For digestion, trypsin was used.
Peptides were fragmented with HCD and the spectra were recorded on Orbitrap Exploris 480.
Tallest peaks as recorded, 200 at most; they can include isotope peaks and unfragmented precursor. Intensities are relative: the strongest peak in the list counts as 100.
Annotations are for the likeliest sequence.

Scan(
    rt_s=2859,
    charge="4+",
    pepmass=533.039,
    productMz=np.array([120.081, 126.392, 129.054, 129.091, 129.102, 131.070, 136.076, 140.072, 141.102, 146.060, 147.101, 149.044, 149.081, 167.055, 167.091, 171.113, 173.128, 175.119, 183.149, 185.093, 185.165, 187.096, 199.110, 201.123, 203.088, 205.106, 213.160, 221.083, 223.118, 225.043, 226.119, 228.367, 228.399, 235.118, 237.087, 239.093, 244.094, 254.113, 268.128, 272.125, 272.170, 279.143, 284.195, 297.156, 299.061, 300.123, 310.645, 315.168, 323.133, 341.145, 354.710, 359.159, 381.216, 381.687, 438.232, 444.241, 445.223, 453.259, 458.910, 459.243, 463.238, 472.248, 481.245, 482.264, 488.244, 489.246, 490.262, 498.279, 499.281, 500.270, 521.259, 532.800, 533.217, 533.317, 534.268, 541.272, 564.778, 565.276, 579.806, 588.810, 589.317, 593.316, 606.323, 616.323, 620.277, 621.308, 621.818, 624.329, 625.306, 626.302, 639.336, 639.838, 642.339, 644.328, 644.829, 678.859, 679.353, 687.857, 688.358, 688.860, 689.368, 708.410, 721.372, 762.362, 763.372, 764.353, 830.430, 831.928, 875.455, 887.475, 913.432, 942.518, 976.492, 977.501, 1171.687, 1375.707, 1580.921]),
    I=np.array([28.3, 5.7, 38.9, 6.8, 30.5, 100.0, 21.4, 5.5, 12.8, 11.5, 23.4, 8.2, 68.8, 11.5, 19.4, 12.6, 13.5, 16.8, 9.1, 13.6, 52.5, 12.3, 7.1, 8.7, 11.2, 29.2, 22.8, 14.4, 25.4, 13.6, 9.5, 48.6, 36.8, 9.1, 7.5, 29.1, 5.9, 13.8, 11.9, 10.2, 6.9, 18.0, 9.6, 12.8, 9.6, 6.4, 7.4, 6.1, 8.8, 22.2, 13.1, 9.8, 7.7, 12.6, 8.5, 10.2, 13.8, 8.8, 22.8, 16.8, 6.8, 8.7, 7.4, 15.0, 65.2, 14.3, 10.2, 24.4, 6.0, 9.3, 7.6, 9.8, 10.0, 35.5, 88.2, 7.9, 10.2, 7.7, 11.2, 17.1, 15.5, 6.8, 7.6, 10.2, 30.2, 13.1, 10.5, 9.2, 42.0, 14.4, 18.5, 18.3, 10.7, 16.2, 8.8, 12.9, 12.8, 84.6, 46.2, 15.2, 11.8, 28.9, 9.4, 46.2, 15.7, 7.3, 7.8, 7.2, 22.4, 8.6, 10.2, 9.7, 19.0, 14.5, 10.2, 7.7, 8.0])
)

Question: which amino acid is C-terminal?
Residue: serine (S).

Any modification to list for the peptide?
No modification to report.

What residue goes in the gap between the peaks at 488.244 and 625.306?
The observed gap, 137.062, agrees with the residue mass of histidine (H), 137.059.

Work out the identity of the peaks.
185.165	a2
187.096	y3-18^2
213.160	b2
254.113	int. PSS-18
272.125	int. PSS
284.195	b3
359.159	int. PSSS
381.687	y6^2
438.232	y7^2
458.910	y12^3
459.243	y12^3+i
488.244	y4
489.246	y4+i
500.270	int. PTSLT
579.806	y10-18^2
588.810	y10^2
589.317	y10^2+i
624.329	b7-18
625.306	y5
639.336	y11^2
639.838	y11^2+i
642.339	b7
678.859	y12-18^2
687.857	y12^2
688.358	y12^2+i
688.860	y12^2+2i
762.362	y6
763.372	y6+i
875.455	y7
976.492	y8
977.501	y8+i

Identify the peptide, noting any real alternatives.
1. VIAPSSSLPTSLTIHHPRES [0.99]